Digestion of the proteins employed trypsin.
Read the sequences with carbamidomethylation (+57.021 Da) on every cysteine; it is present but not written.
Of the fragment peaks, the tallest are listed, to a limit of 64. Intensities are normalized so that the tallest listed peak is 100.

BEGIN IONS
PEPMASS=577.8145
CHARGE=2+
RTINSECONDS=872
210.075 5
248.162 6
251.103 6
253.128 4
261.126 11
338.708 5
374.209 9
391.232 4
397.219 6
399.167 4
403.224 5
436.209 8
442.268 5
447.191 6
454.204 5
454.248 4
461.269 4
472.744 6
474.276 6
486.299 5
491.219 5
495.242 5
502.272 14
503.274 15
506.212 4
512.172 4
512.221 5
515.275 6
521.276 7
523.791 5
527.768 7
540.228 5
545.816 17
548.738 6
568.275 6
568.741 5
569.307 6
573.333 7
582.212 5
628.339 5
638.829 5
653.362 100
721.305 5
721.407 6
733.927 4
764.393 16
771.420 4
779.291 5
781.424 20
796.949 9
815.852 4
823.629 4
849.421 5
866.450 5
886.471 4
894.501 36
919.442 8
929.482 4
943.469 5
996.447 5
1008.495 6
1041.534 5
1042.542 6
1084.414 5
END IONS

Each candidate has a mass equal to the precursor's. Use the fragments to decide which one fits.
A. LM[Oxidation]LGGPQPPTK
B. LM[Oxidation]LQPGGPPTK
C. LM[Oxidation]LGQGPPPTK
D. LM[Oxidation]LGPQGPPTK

B, sequence LM[Oxidation]LQPGGPPTK. b and y ions with a match: 8 for A, 10 for B, 8 for C and 8 for D.

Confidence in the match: very strong
Identified fragments: 248.162 [y2] | 261.126 [b2] | 374.209 [b3] | 442.268 [y4] | 474.276 [a4] | 502.272 [b4] | 521.276 [y10++] | 545.816 [precursor-CH4SO++] | 569.307 [precursor-NH3++] | 653.362 [y7] | 764.393 [y8-NH3] | 781.424 [y8] | 894.501 [y9] | 1041.534 [y10]